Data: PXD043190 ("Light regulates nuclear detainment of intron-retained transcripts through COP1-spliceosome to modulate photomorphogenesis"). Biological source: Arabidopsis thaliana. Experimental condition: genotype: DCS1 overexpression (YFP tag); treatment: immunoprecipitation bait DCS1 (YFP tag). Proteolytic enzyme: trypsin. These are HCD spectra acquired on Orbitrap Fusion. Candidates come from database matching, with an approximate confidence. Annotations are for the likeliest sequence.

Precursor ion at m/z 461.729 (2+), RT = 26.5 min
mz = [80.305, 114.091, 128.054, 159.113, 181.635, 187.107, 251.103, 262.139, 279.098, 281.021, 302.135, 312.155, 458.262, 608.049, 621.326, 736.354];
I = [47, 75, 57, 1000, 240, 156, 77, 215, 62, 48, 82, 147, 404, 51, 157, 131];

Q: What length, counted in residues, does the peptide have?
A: 8 residues in total.

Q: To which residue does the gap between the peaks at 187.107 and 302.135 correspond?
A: The residue mass of aspartate (D) is 115.027, which matches the gap of 115.028.

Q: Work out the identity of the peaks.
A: 159.113 -> a2 | 187.107 -> b2 | 251.103 -> internal DY-28 | 262.139 -> y2 | 279.098 -> internal DY | 302.135 -> b3 | 312.155 -> internal PVD | 458.262 -> y4 | 621.326 -> y5 | 736.354 -> y6

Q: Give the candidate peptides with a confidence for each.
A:
* SVDYPVDK, firm

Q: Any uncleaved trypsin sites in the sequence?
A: No missed cleavages.

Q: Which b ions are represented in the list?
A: b2 and b3.